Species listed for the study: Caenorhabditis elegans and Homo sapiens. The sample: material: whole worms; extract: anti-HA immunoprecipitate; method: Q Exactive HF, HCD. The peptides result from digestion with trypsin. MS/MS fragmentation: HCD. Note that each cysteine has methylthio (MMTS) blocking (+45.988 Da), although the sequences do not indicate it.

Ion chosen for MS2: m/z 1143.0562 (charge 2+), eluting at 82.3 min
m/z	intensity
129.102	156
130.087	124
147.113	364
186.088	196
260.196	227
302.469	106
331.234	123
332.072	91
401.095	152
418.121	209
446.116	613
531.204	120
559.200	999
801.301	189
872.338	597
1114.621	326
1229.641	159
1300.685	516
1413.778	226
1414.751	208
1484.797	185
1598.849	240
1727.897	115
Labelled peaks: 559.20 [b5], 446.12 [b4], 872.34 [b8], 1300.69 [y12], 147.11 [y1], 1114.62 [y10], 1598.85 [y15], 260.20 [y2], 1413.78 [y13], 418.12 [a4], 186.09 [internal AN], 801.30 [b7], 1484.80 [y14], 1229.64 [y11], 129.10 [y1-H2O], 130.09 [y1-NH3], 331.23 [y3], 531.20 [a5], 332.07 [b3]
Plausible peptides:
#1 [-17.0265]-QCANLQNAIADAEQRGELALK - near certain
Mass error: +1.7 ppm | Matched intensity: 91%